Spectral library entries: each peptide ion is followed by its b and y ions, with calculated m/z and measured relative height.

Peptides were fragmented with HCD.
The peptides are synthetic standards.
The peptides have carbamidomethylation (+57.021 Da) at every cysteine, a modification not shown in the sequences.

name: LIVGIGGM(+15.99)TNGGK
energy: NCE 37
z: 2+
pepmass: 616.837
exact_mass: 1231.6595
mass: [227.175, 737.325, 907.430, 1006.499, 476.246, 375.199, 261.156, 383.265, 680.303, 850.409, 147.113, 326.244, 623.282, 204.134, 425.708]
I: [100, 71, 45, 25, 23, 18, 14, 14, 14, 11, 8, 3, 3, 2, 2]
assignment: ["b2+", "y8+", "y10+", "y11+", "y5+", "y4+", "y3+", "b4+", "y7+", "y9+", "y1+", "b3+", "y6+", "y2+", "y9++"]

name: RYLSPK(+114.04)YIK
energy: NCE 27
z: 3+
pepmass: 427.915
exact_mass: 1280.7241
mass: [520.288, 433.256, 381.729, 762.451, 147.113, 423.260, 260.197, 320.172, 665.398, 430.243, 617.341, 425.245, 849.483, 859.478]
I: [100, 80, 59, 58, 55, 34, 23, 21, 19, 10, 8, 7, 7, 7]
assignment: ["b4+", "b3+", "y5++", "y5+", "y1+", "y3+", "y2+", "b2+", "y4+", "b6++", "b5+", "y6++", "y6+", "b6+"]

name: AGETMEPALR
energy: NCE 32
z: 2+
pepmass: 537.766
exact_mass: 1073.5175
mass: [456.293, 817.424, 716.376, 585.336, 129.066, 258.108, 175.119, 359.156, 1003.488, 946.466, 288.203, 358.692, 409.215, 490.197]
I: [100, 63, 56, 51, 17, 17, 11, 8, 7, 5, 2, 2, 2, 2]
assignment: ["y4+", "y7+", "y6+", "y5+", "b2+", "b3+", "y1+", "b4+", "y9+", "y8+", "y2+", "y6++", "y7++", "b5+"]

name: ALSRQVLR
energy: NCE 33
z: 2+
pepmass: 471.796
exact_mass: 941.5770
mass: [175.119, 768.473, 655.389, 185.128, 515.330, 428.262, 556.320, 288.203, 387.271, 379.735, 328.198, 336.219, 436.277, 272.160, 278.664, 758.463]
I: [100, 46, 36, 26, 25, 14, 11, 9, 9, 8, 5, 4, 4, 2, 2, 2]
assignment: ["y1+", "b7+", "b6+", "b2+", "y4+", "b4+", "b5+", "y2+", "y3+", "y6++", "b6++", "y5++", "y7++", "b3+", "b5++", "y6+"]